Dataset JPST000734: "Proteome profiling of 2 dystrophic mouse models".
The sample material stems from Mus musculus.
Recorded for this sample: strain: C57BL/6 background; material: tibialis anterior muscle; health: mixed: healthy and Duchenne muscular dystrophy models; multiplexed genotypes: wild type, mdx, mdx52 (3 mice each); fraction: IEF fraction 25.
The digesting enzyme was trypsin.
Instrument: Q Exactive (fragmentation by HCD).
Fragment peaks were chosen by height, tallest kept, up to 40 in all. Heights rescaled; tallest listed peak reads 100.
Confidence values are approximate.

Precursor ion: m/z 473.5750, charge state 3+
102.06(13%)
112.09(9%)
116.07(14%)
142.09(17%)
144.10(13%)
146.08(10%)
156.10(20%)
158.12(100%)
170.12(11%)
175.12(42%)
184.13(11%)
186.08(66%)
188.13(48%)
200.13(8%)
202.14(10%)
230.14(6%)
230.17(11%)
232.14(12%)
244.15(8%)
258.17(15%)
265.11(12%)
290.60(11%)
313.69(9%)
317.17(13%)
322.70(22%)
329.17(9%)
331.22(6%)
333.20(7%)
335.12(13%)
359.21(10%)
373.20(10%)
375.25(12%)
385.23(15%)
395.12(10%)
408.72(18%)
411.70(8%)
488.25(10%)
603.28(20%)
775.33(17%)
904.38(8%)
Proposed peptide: [+229.1629]-EEDGDELARR
Confidence in the match: high, 99%
Molecular formula: C54[13C]4H96N17[15N]O23 | Calculated mass: 1417.7000 Da | Precursor error: +2.2 ppm | Measured neutral mass: 1417.703 Da
Explained peaks:
102.06(13%) <imm E>
112.09(9%) <imm R-NH3>
116.07(14%) <unknown>
142.09(17%) <unknown>
144.10(13%) <unknown>
146.08(10%) <unknown>
156.10(20%) <unknown>
158.12(100%) <unknown>
170.12(11%) <unknown>
175.12(42%) <y1>
184.13(11%) <unknown>
186.08(66%) <unknown>
188.13(48%) <unknown>
200.13(8%) <unknown>
202.14(10%) <unknown>
230.14(6%) <unknown>
230.17(11%) <whole tag>
232.14(12%) <unknown>
244.15(8%) <unknown>
258.17(15%) <y4 2+>
265.11(12%) <unknown>
290.60(11%) <unknown>
313.69(9%) <y5-H2O 2+>
317.17(13%) <unknown>
322.70(22%) <y5 2+>
329.17(9%) <unknown>
331.22(6%) <y2>
333.20(7%) <unknown>
335.12(13%) <unknown>
359.21(10%) <b1>
373.20(10%) <unknown>
375.25(12%) <unknown>
385.23(15%) <y3-NH3>
395.12(10%) <unknown>
408.72(18%) <y7 2+>
411.70(8%) <unknown>
488.25(10%) <b2>
603.28(20%) <b3>
775.33(17%) <b5>
904.38(8%) <b6>